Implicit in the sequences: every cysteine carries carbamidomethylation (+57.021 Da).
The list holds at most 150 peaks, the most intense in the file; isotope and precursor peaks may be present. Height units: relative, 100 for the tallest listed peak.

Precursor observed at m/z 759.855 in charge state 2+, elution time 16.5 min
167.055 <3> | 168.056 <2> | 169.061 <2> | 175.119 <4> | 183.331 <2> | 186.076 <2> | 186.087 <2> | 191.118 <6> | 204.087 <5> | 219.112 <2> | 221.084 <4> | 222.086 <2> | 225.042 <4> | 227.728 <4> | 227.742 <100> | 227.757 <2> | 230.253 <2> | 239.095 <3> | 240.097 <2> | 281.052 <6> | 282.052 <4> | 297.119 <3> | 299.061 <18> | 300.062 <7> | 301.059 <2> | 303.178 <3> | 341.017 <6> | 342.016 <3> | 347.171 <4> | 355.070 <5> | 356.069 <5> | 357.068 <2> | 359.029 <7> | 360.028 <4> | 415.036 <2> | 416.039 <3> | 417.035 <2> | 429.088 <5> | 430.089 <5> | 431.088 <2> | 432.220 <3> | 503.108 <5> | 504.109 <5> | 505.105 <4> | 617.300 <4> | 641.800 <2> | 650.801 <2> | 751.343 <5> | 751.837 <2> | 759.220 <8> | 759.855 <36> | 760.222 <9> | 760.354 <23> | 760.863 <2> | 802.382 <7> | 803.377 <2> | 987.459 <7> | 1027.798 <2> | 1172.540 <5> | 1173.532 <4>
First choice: AFQGQGQGQGQEQR (near certain, 99%)
Elemental formula: C61H95N23O23; Matched intensity: 30%; Order not fixed by the main ion series: A1-F2, G4-Q5, G6-Q7, G8-Q9, G10-Q11
Labelled peaks: 175.12 is y1, 191.12 is a2, 219.11 is b2, 303.18 is y2, 347.17 is b3, 432.22 is y3, 617.30 is y5, 641.80 is y12-H2O^2+, 650.80 is y12^2+, 751.34 is parent-NH3^2+, 759.86 is parent^2+, 760.35 is parent^2+ isotope, 760.86 is parent^2+ 2nd isotope, 802.38 is y7, 987.46 is y9, 1172.54 is y11

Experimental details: Proteins were cut into peptides with trypsin. The fragmentation method was HCD.